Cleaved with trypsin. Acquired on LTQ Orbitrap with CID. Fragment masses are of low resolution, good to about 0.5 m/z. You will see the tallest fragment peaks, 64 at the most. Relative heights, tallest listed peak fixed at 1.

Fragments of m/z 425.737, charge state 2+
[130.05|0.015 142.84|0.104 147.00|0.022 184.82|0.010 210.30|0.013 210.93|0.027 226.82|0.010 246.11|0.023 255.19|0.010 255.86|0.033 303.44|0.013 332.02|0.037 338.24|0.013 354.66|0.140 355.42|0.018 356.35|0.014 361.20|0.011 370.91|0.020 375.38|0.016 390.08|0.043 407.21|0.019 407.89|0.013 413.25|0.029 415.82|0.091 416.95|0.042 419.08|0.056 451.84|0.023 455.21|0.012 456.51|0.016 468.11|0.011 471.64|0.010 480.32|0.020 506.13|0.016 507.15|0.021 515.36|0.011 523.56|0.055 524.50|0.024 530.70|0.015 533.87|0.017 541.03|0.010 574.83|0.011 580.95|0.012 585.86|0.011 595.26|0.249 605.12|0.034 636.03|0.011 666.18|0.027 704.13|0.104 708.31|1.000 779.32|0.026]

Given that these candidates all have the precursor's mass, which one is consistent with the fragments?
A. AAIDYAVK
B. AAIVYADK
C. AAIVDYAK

A
The matched b and y ions number 14 for A, 10 for B and 10 for C.

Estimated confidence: very high, 99%
Peak annotations: 142.84 = b2; 147.00 = y1; 246.11 = y2; 354.66 = y6 2+; 370.91 = b4; 390.08 = y7 2+; 480.32 = y4; 595.26 = y5; 605.12 = b6; 704.13 = b7; 708.31 = y6; 779.32 = y7